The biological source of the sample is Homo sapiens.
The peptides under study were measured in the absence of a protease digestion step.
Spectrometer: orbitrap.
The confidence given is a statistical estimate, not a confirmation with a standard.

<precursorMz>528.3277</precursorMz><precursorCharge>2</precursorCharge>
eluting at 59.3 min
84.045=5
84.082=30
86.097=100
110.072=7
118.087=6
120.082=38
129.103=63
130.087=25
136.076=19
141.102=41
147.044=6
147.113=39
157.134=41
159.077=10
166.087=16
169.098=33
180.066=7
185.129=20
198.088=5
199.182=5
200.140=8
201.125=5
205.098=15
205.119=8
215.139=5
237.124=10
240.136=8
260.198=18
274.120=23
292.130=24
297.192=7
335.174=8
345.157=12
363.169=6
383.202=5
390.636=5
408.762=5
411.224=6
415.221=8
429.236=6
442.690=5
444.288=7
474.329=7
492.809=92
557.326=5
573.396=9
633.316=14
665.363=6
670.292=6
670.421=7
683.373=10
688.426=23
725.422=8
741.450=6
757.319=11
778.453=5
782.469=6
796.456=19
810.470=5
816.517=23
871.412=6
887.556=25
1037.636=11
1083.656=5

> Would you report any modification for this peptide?
No modification to report.

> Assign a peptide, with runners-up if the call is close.
APAKDVTLLK (secure, 99%)

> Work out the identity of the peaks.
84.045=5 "n/a"
84.082=30 "imm(K-NH3)"
86.097=100 "imm(L/I)"
110.072=7 "n/a"
118.087=6 "n/a"
120.082=38 "n/a"
129.103=63 "y(1)-H2O"
130.087=25 "y(1)-NH3"
136.076=19 "n/a"
141.102=41 "a(2)"
147.044=6 "n/a"
147.113=39 "y(1)"
157.134=41 "n/a"
159.077=10 "n/a"
166.087=16 "n/a"
169.098=33 "b(2)"
180.066=7 "n/a"
185.129=20 "n/a"
198.088=5 "n/a"
199.182=5 "n/a"
200.140=8 "AK internal"
201.125=5 "VT internal"
205.098=15 "n/a"
205.119=8 "n/a"
215.139=5 "TL internal"
237.124=10 "n/a"
240.136=8 "b(3)"
260.198=18 "y(2)"
274.120=23 "n/a"
292.130=24 "n/a"
297.192=7 "PAK internal"
335.174=8 "n/a"
345.157=12 "n/a"
363.169=6 "n/a"
383.202=5 "n/a"
390.636=5 "n/a"
408.762=5 "y(7)++"
411.224=6 "n/a"
415.221=8 "n/a"
429.236=6 "DVTL internal"
442.690=5 "n/a"
444.288=7 "y(8)++"
474.329=7 "y(4)"
492.809=92 "y(9)++"
557.326=5 "n/a"
573.396=9 "y(5)"
633.316=14 "n/a"
665.363=6 "b(7)-H2O"
670.292=6 "n/a"
670.421=7 "y(6)-H2O"
683.373=10 "b(7)"
688.426=23 "y(6)"
725.422=8 "n/a"
741.450=6 "n/a"
757.319=11 "n/a"
778.453=5 "b(8)-H2O"
782.469=6 "n/a"
796.456=19 "b(8)"
810.470=5 "n/a"
816.517=23 "y(7)"
871.412=6 "n/a"
887.556=25 "y(8)"
1037.636=11 "n/a"
1083.656=5 "n/a"

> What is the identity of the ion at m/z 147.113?
Ion y(1) is the peak at m/z 147.113: the last residue (K), charge 1+.

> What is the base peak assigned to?
Identity of m/z 86.097: imm(L/I) - the immonium ion of leucine or isoleucine.

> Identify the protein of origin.
Microtubule-associated protein 4 (MAP4, P27816), residues 343 to 352.